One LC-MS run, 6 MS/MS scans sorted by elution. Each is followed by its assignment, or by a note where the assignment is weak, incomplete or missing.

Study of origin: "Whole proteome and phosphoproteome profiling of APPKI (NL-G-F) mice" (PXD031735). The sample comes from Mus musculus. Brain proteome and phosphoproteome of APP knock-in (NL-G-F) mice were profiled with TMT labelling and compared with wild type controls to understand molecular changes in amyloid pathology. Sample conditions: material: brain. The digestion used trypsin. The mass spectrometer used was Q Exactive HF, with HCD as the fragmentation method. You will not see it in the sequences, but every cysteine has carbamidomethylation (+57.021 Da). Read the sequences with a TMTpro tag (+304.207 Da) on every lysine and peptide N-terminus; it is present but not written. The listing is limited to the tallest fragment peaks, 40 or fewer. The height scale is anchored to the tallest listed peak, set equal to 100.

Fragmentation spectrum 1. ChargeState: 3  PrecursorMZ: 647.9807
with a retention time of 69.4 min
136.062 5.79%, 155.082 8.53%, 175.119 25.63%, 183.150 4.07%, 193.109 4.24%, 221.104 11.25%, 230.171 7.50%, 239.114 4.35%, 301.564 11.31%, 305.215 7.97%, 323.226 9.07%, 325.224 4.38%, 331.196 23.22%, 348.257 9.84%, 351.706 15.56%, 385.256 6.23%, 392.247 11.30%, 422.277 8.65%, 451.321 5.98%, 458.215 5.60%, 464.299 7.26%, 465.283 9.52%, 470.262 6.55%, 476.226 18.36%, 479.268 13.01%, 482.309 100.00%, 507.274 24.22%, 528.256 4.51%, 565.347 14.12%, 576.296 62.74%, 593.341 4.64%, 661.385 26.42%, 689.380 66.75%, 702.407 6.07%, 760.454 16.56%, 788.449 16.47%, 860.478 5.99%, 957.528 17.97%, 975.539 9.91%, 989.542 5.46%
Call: SDS(ph)LVPGTHT(ph)PPIR with an M+1 precursor
Confidence: 0.95
Not ruled out: none found
Molecular formula: C72[13C]7H132N20[15N]2O30P2; Bonds covered: 6 of 13; Protein match: Phosphatase and actin regulator 1 (Phactr1, Q2M3X8); Residues: 95-108; Organism: Mus musculus; Precursor neutral mass: 1940.920 Da (M+1 peak); Order taken from the database: S3-V5, P6-T10, P12-I13
Interpreted peaks:
y4: 482.309
b4-98: 689.380
b3-98: 576.296
y1: 175.119
b2: 507.274
y9-98: 957.528
b5-98: 788.449
y6-98^2: 351.706
y5-98: 565.347
y9-98^2: 479.268
b1: 392.247
int. TH-18: 221.104
y4-17: 465.283
int. PG: 155.082
cleaved tag: 305.215
y4-18: 464.299
y3: 385.256
y6-98: 702.407
y8-98: 860.478
y9^2: 528.256
int. TH: 239.114

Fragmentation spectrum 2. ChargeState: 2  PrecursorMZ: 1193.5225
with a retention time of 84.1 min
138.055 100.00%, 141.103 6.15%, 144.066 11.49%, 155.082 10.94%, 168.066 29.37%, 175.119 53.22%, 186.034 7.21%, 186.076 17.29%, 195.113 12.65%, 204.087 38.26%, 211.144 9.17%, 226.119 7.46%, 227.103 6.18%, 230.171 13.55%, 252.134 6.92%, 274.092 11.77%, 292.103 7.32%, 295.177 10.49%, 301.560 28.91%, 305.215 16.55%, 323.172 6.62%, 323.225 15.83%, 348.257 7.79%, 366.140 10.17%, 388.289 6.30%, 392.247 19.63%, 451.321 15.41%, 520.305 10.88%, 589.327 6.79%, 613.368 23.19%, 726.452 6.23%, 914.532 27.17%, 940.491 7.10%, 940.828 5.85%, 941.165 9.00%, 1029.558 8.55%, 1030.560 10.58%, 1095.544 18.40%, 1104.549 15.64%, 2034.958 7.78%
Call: SQS(ph)SHS(ph)YDDSTLPLIDR with an M+1 precursor
Confidence: 0.30
Not ruled out: SQS(ph)SHSY(ph)DDSTLPLIDR with an M+1 precursor 0.30; SQS(ph)S(ph)HSYDDSTLPLIDR with an M+1 precursor 0.20; SQSSHS(ph)Y(ph)DDSTLPLIDR with an M+1 precursor 0.10
Positional isomers that this scan does not fully resolve.
Protein match: Catenin delta-1 (Ctnnd1, P30999); Residues: 859-875; Organism: Mus musculus; Precursor neutral mass: 2385.030 Da (M+1 peak)
Interpreted peaks under the best match:
y1: 175.119
y8: 914.532
y5: 613.368
b1: 392.247
cleaved tag: 305.215
b2: 520.305
y9 iso1: 1030.560
y9: 1029.558
b3-98: 589.327
y6: 726.452

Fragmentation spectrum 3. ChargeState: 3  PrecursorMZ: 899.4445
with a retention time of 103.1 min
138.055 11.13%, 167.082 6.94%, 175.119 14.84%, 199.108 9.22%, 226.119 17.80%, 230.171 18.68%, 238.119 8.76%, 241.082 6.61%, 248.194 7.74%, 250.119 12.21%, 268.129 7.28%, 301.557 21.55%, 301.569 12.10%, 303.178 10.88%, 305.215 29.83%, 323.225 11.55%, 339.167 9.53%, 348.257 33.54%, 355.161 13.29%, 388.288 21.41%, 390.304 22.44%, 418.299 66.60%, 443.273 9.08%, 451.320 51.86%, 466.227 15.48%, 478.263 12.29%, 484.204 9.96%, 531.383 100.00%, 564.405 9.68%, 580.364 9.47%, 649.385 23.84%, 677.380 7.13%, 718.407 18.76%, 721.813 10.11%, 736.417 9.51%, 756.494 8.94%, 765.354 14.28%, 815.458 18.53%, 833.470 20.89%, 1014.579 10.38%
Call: IIPQEELNS(ph)PTSAPSS(ph)EK with an M+1 precursor
Confidence: 0.60
Not ruled out: IIPQEELNS(ph)PTSAPS(ph)SEK with an M+1 precursor 0.10; IIPQEELNSPTS(ph)APSS(ph)EK with an M+1 precursor 0.10; IIPQEELNSPT(ph)SAPSS(ph)EK with an M+1 precursor 0.10
Positional isomers that this scan does not fully resolve.
Precursor neutral mass: 2695.312 Da (M+1 peak)
Interpreted peaks under the best match:
b2: 531.383
b1: 418.299
y1: 451.320
cleaved tag: 305.215
y3-98: 649.385
a1: 390.304
y5-98: 833.470
int. PQ: 226.119
y5^2: 466.227
int. PQE: 355.161
b6: 1014.579
int. PQEE: 484.204
y4-98: 736.417
y2: 580.364
int. PT: 199.108
b4: 756.494

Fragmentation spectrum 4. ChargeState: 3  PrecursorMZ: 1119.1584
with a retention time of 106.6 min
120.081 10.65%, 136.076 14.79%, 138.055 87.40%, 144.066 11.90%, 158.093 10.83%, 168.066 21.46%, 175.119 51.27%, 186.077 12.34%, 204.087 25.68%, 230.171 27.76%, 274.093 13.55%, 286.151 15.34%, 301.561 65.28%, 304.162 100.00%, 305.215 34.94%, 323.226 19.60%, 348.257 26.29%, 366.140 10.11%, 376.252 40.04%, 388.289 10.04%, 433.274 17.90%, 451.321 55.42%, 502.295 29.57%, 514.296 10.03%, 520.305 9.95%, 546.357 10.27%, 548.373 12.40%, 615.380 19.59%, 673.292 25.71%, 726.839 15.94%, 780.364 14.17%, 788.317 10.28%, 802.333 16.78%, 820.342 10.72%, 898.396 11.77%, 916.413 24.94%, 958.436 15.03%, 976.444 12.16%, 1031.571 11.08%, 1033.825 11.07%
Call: AGS(ph)ISTLDS(ph)LDFARYSDDGNRETDER with an M+1 precursor
Confidence: 0.20
Not ruled out: AGS(ph)ISTLDSLDFARYS(ph)DDGNRETDER with an M+1 precursor 0.15; AGSIS(ph)TLDS(ph)LDFARYSDDGNRETDER with an M+1 precursor 0.15; AGSIS(ph)TLDSLDFARYS(ph)DDGNRETDER with an M+1 precursor 0.10
Positional isomers that this scan does not fully resolve.
Precursor neutral mass: 3354.453 Da (M+1 peak)
Interpreted peaks under the best match:
y2: 304.162
y1: 175.119
b1: 376.252
cleaved tag: 305.215
b3-98: 502.295
a1: 348.257
b4-98: 615.380
b2: 433.274
y2-18: 286.151
y8-18: 958.436
immonium Y: 136.076
y8: 976.444
b8-98: 1031.571
y1-17: 158.093
immonium F: 120.081

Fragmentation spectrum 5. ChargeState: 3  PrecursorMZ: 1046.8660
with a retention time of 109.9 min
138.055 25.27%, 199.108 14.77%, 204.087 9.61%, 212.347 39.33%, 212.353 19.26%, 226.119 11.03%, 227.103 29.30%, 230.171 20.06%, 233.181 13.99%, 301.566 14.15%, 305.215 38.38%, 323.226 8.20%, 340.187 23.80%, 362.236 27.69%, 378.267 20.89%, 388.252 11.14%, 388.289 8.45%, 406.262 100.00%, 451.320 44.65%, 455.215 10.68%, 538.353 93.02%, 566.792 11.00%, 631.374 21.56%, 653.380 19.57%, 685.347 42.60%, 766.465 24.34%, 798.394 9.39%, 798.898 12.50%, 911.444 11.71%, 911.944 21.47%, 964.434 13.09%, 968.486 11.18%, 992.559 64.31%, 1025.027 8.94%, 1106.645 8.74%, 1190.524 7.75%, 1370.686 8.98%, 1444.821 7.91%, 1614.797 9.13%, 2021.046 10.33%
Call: TPQ(deam)PCS(ph)RPASPEPELLPELDSK with an M+1 precursor
Confidence: 0.80
Not ruled out: TPQPCSRPAS(ph)PEPELLPELDSK with an M+2 precursor 0.05
Protein match: Kinesin-like protein KIF1A (Kif1a, P33173); Residues: 1528-1549; Organism: Mus musculus; Precursor neutral mass: 3137.576 Da (M+1 peak)
Interpreted peaks under the best match:
b1: 406.262
y2: 538.353
y6: 992.559
y1: 451.320
b10-98^2: 685.347
cleaved tag: 305.215
int. PQ(deam): 227.103
y4: 766.465
int. PEL: 340.187
b14-98^2 iso1: 911.944
a1: 378.267
y3: 653.380
int. PQ(deam)-28: 199.108
b12-98^2 iso1: 798.898
b14-98^2: 911.444
int. PELD: 455.215
b12-98^2: 798.394
y10: 1444.821

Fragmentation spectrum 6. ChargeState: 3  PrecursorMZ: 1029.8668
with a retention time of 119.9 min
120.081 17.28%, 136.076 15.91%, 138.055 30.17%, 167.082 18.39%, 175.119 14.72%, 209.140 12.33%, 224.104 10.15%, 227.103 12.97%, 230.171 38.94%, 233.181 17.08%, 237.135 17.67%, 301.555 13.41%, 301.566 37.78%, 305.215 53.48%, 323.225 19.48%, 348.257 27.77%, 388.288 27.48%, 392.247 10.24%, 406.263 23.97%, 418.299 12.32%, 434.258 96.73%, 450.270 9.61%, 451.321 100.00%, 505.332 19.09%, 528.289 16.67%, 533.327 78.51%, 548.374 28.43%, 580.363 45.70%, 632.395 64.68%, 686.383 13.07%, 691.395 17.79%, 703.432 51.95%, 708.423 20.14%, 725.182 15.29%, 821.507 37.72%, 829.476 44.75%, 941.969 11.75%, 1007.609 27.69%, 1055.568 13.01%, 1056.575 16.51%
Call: EVVAGS(ph)PELGQDFEHVSVLQEK with an M+2 precursor
Confidence: 0.98
Not ruled out: none found
Molecular formula: C121[13C]14H216N29[15N]4O46P; Bonds covered: 9 of 21; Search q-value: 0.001; Protein match: Spectrin beta chain (Sptbn4, Q8VIE5); Residues: 1743-1764; Organism: Mus musculus; Precursor neutral mass: 3086.579 Da (M+2 peak); Order taken from the database: G5-V16, S17-V18
Interpreted peaks:
y1: 451.321
b1: 434.258
b2: 533.327
b3: 632.395
cleaved tag: 305.215
b4: 703.432
y2: 580.363
b6-98: 829.476
y4: 821.507
y6: 1007.609
a1: 406.263
y3: 708.423
a2: 505.332
y3-17: 691.395
int. HV: 237.135
immonium F: 120.081
b8-98 iso1: 1056.575
b8-98: 1055.568
int. PE: 227.103
int. HV-28: 209.140